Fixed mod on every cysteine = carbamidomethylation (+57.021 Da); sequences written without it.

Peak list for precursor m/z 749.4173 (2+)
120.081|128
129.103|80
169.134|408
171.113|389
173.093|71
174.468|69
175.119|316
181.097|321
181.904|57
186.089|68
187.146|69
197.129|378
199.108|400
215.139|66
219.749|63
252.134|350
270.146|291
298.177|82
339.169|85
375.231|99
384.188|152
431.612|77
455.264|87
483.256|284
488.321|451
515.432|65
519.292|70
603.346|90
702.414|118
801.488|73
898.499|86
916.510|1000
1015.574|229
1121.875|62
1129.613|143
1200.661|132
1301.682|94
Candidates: {"VPTANVS[Formyl]VVDLTVR": "probable, 90%"}
Mods: formylation on S7
Theoretical neutral mass: 1496.8199 Da
Intensity explained: 88%
Cleavages seen: 11 of 13
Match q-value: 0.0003
Source protein: Glyceraldehyde-3-phosphate dehydrogenase (GPD, Q8WZN0)
Precursor neutral mass: 1496.820 Da
Residues whose order the peaks leave open: V1-P2, T12-V13
Interpreted peaks: {"169.134": "a2", "171.113": "internal PT-28", "173.093": "internal TA", "175.119": "y1", "181.097": "internal PT-18", "186.089": "internal AN", "187.146": "internal LT-28", "197.129": "b2", "199.108": "internal PT", "215.139": "internal LT", "252.134": "internal PTA-18", "270.146": "internal PTA", "298.177": "b3", "375.231": "y3", "384.188": "internal PTAN", "455.264": "a5", "483.256": "b5", "488.321": "y4", "603.346": "y5", "702.414": "y6", "801.488": "y7", "898.499": "y8-18", "916.510": "y8", "1015.574": "y9", "1129.613": "y10", "1200.661": "y11"}

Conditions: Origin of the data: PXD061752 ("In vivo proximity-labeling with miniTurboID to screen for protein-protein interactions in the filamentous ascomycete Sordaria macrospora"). Derived from Sordaria macrospora. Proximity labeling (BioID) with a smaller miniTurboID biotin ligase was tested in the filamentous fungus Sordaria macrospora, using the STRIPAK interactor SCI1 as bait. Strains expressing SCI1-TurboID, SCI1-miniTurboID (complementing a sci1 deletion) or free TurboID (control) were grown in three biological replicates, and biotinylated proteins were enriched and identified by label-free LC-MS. Conditions of this sample: material: mycelium, biotin affinity-enriched proteins; medium: Biomalt maize medium. Proteins were digested with trypsin. Tandem mass spectra were obtained on Q Exactive HF. Charge deconvolution was applied to those fragments whose charge was readable.